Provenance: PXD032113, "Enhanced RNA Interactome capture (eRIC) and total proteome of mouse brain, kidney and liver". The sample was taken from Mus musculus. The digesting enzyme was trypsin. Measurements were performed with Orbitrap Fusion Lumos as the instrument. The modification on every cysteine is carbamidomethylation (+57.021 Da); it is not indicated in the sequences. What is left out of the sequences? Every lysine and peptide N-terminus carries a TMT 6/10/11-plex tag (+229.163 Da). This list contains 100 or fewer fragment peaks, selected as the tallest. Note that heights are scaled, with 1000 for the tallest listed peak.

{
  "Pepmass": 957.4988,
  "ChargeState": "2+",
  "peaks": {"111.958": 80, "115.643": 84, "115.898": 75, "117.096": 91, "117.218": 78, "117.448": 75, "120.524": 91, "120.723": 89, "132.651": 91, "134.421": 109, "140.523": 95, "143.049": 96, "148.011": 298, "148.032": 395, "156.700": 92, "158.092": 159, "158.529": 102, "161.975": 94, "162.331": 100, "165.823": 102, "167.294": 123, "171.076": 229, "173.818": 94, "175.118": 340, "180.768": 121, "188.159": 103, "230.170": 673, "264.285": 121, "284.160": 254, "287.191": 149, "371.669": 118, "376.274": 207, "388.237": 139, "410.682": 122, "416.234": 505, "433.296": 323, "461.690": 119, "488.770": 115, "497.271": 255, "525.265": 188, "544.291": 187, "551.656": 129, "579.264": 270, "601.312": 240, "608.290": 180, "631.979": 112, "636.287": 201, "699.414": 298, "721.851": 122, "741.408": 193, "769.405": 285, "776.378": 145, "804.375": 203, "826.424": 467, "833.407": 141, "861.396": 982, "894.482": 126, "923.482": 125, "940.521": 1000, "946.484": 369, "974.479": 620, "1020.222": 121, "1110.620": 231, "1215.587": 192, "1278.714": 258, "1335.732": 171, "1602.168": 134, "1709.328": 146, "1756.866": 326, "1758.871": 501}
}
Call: no reliable match
Neutral mass: 1912.983 Da